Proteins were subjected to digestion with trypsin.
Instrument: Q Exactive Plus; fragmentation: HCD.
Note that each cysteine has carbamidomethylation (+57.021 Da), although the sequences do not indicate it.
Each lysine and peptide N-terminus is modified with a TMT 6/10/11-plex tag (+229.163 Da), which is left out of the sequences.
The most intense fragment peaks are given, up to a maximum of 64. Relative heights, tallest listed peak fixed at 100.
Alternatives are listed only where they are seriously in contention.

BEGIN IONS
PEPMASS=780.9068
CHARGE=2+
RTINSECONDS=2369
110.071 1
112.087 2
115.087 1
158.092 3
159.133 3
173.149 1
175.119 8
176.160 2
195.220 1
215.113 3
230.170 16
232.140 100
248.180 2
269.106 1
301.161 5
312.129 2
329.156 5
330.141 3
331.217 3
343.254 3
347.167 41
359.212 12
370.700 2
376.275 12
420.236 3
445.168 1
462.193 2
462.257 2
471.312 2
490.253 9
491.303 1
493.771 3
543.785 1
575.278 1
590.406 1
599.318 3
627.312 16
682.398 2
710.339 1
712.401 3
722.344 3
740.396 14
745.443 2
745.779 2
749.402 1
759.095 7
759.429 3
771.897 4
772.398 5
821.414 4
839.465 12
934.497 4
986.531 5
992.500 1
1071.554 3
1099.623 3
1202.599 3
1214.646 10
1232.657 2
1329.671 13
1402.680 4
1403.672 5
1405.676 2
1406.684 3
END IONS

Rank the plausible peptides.
EMHIVFLDN(+0.98)GR
Match probability: 99%

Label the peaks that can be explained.
immonium H at 110.071, immonium R-NH3 at 112.087, y1-NH3 at 158.092, y1 at 175.119, y2-NH3 at 215.113, cleaved tag at 230.170, y2 at 232.140, int MH at 269.106, y3-H2O at 329.156, y3-NH3 at 330.141, a1 at 331.217, y3 at 347.167, b1 at 359.212, b5^2 at 420.236, y4-NH3 at 445.168, y4 at 462.193, a2 at 462.257, b2 at 490.253, b6^2 at 493.771, y5 at 575.278, a3 at 599.318, b3 at 627.312, a4 at 712.401, y6 at 722.344, b4 at 740.396, precursor-H2O^2 at 771.897, precursor-NH3^2 at 772.398, y7 at 821.414, b5 at 839.465, y8 at 934.497, b6 at 986.531, y9 at 1071.554, b7 at 1099.623, y10 at 1202.599, b8 at 1214.646, b9 at 1329.671

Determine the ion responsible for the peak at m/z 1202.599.
The peak at m/z 1202.599 belongs to y10, i.e. the last 10 residues (MHIVFLDNGR), charge 1+.

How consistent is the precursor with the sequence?
Calculated m/z 780.9057 implies an error of +1.4 ppm.